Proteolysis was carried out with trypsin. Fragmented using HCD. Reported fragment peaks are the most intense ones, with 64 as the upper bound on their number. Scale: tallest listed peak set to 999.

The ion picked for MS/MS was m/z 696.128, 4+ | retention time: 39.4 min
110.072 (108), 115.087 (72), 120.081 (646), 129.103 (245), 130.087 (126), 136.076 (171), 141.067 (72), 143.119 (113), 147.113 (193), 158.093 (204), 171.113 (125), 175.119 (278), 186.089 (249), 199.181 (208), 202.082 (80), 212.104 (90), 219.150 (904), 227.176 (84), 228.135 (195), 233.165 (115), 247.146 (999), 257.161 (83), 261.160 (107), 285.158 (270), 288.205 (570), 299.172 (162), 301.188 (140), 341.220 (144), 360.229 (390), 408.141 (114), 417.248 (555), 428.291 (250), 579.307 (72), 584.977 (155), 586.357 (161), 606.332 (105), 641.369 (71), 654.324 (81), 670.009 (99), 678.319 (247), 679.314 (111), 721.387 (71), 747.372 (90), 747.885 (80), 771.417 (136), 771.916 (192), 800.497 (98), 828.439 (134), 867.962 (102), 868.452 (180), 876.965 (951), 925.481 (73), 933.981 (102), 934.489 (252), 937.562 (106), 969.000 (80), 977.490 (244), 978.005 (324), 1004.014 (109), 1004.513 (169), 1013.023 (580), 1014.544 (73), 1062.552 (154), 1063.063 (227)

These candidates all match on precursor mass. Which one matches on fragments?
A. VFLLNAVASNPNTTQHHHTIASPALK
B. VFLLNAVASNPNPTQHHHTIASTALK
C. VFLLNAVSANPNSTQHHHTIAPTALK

The answer is A, VFLLNAVASNPNTTQHHHTIASPALK. Match counts for b and y ions: 16 for A, 11 for B and 10 for C.

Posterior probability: 99%
Labelled peaks: 110.072 = H immonium, 120.081 = F immonium, 129.103 = y(1)-18, 130.087 = y(1)-17, 143.119 = int(AV-28), 147.113 = y(1), 158.093 = int(NA-28), 171.113 = int(AV), 186.089 = int(NA), 199.181 = int(LL-28), 202.082 = int(SN), 212.104 = int(NP), 219.150 = a(2), 227.176 = int(LL), 228.135 = int(LN), 233.165 = int(FL-28), 247.146 = b(2), 261.160 = int(FL), 285.158 = int(NAV), 299.172 = int(LNA), 341.220 = y(7)-18^2, 360.229 = b(3), 428.291 = y(4), 584.977 = y(16)^3, 586.357 = y(6), 606.332 = y(11)^2, 641.369 = b(6)-17, 679.314 = int(PNTTQH), 771.417 = y(14)^2, 771.916 = y(14)^2+i, 800.497 = y(8), 828.439 = y(15)^2, 867.962 = y(16)-18^2, 868.452 = y(16)-17^2, 876.965 = y(16)^2, 925.481 = y(17)-17^2, 933.981 = y(17)^2, 937.562 = y(9), 969.000 = y(18)-17^2, 977.490 = y(18)^2, 1004.014 = y(19)-18^2, 1004.513 = y(19)-17^2, 1013.023 = y(19)^2, 1062.552 = y(20)^2